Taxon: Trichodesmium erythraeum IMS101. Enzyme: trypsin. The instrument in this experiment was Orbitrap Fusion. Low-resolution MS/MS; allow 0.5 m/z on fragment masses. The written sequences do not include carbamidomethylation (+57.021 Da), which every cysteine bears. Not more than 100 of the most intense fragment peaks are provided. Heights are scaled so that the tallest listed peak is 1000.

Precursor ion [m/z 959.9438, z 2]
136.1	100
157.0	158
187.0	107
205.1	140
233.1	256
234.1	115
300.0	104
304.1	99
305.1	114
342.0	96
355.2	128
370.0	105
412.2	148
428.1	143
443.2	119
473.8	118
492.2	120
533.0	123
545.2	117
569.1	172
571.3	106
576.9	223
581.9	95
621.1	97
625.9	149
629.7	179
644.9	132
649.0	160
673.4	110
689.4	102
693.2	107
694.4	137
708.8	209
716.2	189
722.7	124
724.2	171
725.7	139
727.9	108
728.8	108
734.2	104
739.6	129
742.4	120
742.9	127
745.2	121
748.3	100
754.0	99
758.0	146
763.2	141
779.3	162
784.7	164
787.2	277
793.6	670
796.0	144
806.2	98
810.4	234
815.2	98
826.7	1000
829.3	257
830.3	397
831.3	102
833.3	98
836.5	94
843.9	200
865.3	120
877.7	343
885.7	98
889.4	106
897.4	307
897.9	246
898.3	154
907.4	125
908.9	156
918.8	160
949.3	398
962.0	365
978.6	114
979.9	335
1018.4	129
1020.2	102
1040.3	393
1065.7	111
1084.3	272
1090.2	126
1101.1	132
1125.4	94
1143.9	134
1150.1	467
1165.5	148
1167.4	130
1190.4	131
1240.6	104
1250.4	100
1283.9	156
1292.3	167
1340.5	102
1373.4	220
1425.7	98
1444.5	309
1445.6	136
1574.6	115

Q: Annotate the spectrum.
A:
- y4, 428.1
- y7, 673.4
- y8, 810.4
- y9, 897.4
- y11, 1125.4
- y12, 1240.6
- y13^2, 694.4
- y14, 1444.5
- y16^2, 843.9
- b2, 233.1
- y1-18, 157.0
- a2, 205.1
- y14 M+1, 1445.6

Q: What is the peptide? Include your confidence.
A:
- TMIEGFDDISHGGMPVGR (firm)